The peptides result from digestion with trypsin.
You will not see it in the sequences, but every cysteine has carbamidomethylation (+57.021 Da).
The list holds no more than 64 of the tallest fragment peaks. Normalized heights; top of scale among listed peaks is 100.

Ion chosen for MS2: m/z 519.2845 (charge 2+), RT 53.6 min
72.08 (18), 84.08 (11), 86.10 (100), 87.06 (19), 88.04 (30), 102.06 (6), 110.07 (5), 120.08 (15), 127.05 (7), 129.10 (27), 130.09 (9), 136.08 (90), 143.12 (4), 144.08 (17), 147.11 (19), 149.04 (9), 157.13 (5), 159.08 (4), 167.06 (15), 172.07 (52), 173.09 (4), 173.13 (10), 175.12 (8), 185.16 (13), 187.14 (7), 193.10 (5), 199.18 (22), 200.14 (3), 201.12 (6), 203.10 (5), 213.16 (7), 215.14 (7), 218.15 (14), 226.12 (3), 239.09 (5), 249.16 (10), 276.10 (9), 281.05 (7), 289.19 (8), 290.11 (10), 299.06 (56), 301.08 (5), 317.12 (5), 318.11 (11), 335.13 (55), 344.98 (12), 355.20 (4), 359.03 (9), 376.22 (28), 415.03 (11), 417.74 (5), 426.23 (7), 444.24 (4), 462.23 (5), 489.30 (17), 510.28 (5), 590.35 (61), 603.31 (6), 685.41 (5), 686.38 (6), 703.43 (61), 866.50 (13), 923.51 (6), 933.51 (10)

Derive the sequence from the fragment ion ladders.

The neutral mass of the precursor (m/z 519.2845, 2+) is 1036.554 Da.

y series read C-terminus first; origin at water plus a proton (19.018):
y1 147.11: +128.09 = K
y2 218.15: +71.04 = A
y3 289.19: +71.04 = A
y4 376.22: +87.03 = S
y5 489.30: +113.08 = L/I
y6 590.35: +101.05 = T
y7 703.43: +113.08 = L/I
y8 866.50: +163.07 = Y
y9 923.51: +57.01 = G
Spacing between the final y ion and MH+: 114.05 = N

Reading the b ions from the N-terminus, with a proton (1.007) as the start:
b2 172.07: +171.06 = possibly G + N (order not shown)
b3 335.13: +163.06 = Y

The sequence assigned to this spectrum is NGYLTISAAK, and its computed mass is 1036.555 Da. The steps do not tell L from I, so the letters chosen there are not shown by the ladders.

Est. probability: 99%
Assigned peaks: 84.08 -> immonium K-NH3 | 86.10 -> immonium L/I | 87.06 -> a1 | 129.10 -> y1-H2O | 130.09 -> y1-NH3 | 136.08 -> immonium Y | 144.08 -> a2 | 147.11 -> y1 | 159.08 -> internal SA | 172.07 -> b2 | 187.14 -> internal LT-CO | 200.14 -> y2-H2O | 201.12 -> y2-NH3 | 215.14 -> internal LT | 218.15 -> y2 | 289.19 -> y3 | 317.12 -> b3-H2O | 318.11 -> b3-NH3 | 335.13 -> b3 | 376.22 -> y4 | 489.30 -> y5 | 510.28 -> p-H2O++ | 590.35 -> y6 | 703.43 -> y7 | 866.50 -> y8 | 923.51 -> y9